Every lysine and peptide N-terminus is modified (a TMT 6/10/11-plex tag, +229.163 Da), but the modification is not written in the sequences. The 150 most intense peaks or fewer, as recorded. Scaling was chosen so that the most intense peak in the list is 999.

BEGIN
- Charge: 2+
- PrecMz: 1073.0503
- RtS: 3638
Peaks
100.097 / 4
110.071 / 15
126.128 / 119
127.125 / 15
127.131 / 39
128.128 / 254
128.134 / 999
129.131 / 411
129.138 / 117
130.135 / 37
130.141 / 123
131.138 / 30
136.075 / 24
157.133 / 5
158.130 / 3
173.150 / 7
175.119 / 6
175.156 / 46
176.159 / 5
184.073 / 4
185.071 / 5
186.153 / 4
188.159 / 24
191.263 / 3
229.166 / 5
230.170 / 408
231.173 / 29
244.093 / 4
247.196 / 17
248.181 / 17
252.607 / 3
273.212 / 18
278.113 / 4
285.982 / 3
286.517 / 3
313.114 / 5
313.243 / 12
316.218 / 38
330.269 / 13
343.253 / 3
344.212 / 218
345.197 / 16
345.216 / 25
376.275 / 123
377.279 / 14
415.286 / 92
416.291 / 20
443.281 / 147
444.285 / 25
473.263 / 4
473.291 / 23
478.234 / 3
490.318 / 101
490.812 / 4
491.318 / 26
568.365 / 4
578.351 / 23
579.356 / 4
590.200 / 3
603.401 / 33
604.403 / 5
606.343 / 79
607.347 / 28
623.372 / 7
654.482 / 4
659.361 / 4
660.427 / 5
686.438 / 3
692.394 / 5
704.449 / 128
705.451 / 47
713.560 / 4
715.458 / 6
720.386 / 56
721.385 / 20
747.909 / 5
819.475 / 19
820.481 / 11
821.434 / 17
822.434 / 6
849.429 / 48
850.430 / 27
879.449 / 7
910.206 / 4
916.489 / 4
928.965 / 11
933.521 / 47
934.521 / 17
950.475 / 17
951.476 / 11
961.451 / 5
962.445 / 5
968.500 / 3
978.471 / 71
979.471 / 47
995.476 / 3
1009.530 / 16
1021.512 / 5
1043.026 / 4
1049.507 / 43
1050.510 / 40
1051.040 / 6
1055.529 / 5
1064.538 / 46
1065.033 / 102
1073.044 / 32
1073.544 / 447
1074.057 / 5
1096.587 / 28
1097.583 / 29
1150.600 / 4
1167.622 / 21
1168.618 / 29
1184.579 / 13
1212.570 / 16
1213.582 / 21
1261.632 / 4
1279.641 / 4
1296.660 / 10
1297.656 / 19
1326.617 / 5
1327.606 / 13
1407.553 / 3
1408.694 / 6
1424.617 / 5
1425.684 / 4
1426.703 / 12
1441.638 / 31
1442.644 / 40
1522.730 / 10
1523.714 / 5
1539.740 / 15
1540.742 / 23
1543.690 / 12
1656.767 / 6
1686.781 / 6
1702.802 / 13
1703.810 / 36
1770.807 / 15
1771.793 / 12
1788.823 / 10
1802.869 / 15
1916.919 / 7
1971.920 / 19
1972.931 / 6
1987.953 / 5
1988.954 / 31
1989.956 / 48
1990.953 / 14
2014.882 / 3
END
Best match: NVYNEEAYNDTLNK [99%]
Modifications: only the fixed ones
Calculated mass: 2144.0792 Da
Explained intensity: 81%
Bond coverage: 13 of 13
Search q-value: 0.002
Protein match: VPS13 domain-containing protein, putative (PF3D7_1346400, C0H5H6)
Order taken from the database: none
Peak assignments:
* 128.134 = tag reporter
* 129.131 = tag reporter
* 230.170 = intact tag
* 128.128 = tag reporter
* 344.212 = b1
* 443.281 = b2
* 704.449 = y4
* 376.275 = y1
* 130.141 = tag reporter
* 126.128 = tag reporter
* 129.138 = tag reporter
* 1065.033 = precursor-NH3(2+) 13C
* 490.318 = y2
* 415.286 = a2
* 606.343 = b3
* 978.471 = b6
* 720.386 = b4
* 849.429 = b5
* 705.451 = y4 13C
* 933.521 = y6
* 979.471 = b6 13C
* 1064.538 = precursor-NH3(2+)
* 1049.507 = b7
* 1442.644 = b10 13C
* 1050.510 = b7 13C
* 127.131 = tag reporter
* 316.218 = a1
* 130.135 = tag reporter
* 603.401 = y3
* 1073.044 = precursor(2+)
* 1441.638 = b10
* 131.138 = tag reporter
* 1097.583 = y7 13C
* 1168.618 = y8 13C
* 231.173 = intact tag 13C
* 607.347 = b3 13C
* 1096.587 = y7
* 850.430 = b5 13C
* 491.318 = y2 13C
* 444.285 = b2 13C
* 345.216 = b1 13C
* 136.075 = Imm-Y
* 1540.742 = y11 13C
* 473.291 = y2-NH3
* 578.351 = a3
* 1167.622 = y8
* 1213.582 = b8 13C
* 721.385 = b4 13C
* 416.291 = a2 13C
* 819.475 = y5
* 950.475 = a6
* 934.521 = y6 13C
* 821.434 = a5
* 1212.570 = b8
* 127.125 = tag reporter
* 1539.740 = y11
* 377.279 = y1 13C
* 1702.802 = y12
* 1184.579 = a8
* 820.481 = y5 13C
* 951.476 = a6 13C
* 1296.660 = y9
* 1522.730 = y11-NH3
* 822.434 = a5 13C
* 1424.617 = b10-NH3
* 1326.617 = b9
* 692.394 = a4
* 604.403 = y3 13C
* 1021.512 = a7
* 961.451 = b6-NH3
* 962.445 = b6-NH3 13C
* 579.356 = a3 13C
* 1150.600 = y8-NH3
* 244.093 = internal NE
* 916.489 = y6-NH3
* 1279.641 = y9-NH3
* 278.113 = internal YN
* 686.438 = y4-H2O

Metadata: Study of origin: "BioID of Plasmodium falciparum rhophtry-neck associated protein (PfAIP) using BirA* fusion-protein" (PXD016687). The sample material stems from Plasmodium falciparum. The digest was prepared with trypsin.